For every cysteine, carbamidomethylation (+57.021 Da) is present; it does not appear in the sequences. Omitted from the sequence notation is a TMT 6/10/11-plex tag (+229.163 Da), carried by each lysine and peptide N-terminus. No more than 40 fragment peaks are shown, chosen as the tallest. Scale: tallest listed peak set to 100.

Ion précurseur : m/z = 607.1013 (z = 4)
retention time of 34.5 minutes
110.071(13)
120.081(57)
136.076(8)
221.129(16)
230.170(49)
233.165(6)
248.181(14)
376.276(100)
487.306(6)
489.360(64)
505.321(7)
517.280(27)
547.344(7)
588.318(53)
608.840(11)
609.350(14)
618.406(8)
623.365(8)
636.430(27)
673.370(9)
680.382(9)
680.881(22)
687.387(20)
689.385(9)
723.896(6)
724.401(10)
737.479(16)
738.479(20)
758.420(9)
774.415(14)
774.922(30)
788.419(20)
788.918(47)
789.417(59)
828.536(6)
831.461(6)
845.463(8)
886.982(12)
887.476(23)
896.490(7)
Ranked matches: {"TGEAVAEKDSEITFIK": 0.99}
Error: +1.7 ppm; Matched intensity: 60%; Backbone bonds with an ion: 12 of 15; Organism: Homo sapiens
Matched peaks: 120.08: immonium F, 230.17: cleaved tag, 376.28: y1, 487.31: int(EK), 489.36: y2, 517.28: b3, 588.32: b4, 636.43: y3, 673.37: int(AEKD), 680.38: b9^2, 687.39: b5, 723.90: b10^2, 724.40: b10^2 iso1, 737.48: y4, 758.42: b6, 788.42: b11^2, 886.98: b13-NH3^2, 887.48: b7

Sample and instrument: In terms of species, the sample is from Homo sapiens. Conditions of this sample: material: vitreous humor. The peptides result from digestion with trypsin. Instrument: Orbitrap Exploris 480 (fragmentation by HCD).